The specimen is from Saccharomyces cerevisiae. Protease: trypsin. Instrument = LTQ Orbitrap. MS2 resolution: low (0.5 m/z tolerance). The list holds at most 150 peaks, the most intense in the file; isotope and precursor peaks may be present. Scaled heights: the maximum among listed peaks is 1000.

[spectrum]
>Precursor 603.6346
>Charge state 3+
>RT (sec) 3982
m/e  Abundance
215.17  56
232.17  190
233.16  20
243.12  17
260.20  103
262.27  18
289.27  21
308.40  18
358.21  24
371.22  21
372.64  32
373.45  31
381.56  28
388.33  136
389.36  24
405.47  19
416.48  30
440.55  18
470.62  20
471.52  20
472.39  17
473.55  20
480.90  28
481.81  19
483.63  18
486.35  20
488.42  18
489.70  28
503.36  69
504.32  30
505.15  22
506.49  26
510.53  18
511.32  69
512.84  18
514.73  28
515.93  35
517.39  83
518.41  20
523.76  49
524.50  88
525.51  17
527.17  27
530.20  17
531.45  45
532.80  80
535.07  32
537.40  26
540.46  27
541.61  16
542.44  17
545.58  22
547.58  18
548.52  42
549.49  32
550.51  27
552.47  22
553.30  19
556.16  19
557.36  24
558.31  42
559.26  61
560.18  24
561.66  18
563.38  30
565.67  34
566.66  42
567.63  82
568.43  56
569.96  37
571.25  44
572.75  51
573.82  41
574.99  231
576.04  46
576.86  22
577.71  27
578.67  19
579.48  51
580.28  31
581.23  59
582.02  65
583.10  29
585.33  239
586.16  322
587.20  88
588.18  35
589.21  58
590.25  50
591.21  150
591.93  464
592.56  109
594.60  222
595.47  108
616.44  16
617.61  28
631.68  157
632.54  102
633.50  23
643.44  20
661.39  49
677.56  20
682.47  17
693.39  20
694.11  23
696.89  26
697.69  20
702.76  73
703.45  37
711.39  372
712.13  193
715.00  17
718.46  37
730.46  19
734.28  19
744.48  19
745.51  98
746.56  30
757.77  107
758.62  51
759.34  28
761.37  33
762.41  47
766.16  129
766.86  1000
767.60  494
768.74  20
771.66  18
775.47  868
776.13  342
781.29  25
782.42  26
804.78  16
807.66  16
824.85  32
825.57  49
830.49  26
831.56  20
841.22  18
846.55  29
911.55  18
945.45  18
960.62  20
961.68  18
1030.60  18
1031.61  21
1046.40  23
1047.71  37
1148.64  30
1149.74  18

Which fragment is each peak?
232.17 is a2+; 260.20 is b2+; 388.33 is y3+; 389.36 is y3+ 13C; 480.90 is y8++; 503.36 is y4+; 504.32 is y4+ 13C; 517.39 is y13+++; 524.50 is y9++; 574.99 is y10++; 631.68 is y11++; 661.39 is b5+; 711.39 is b12++ or y12++; 745.51 is y6+; 746.56 is y6+ 13C; 762.41 is b6+; 775.47 is y13++; 846.55 is y7+; 1047.71 is y9+; 1148.64 is y10+; 1149.74 is y10+ 13C

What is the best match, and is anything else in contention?
* C[+57.0215]VQC[+57.0215]ITSNTLEDLKK, confident